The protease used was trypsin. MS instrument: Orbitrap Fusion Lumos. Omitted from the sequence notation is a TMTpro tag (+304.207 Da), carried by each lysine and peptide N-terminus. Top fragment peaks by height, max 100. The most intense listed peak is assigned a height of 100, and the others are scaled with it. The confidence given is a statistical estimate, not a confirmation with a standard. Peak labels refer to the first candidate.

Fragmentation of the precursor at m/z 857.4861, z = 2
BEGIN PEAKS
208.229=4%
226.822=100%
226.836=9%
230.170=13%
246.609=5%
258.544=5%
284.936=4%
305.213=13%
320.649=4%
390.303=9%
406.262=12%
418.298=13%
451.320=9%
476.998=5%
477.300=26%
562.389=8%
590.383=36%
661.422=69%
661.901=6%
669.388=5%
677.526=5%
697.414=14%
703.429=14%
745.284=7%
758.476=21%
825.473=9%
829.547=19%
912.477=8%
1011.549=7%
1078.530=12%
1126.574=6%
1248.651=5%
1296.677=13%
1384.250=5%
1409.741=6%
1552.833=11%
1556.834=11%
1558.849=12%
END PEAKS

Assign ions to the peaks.
y1 (451.32), y2 (669.39), y5 (912.48), y6 (1011.55), y7 (1126.57), y9 (1296.68), b1 (418.30), b4 (703.43), a1 (390.30), whole tag (305.21)

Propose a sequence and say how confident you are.
1) IGLDVGGEW(+31.99)K | very likely, 90%

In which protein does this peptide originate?
Outer membrane protein beta-barrel domain-containing protein (Bd0101, Q6MRH9), residues 329 to 338.

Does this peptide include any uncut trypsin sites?
There are none.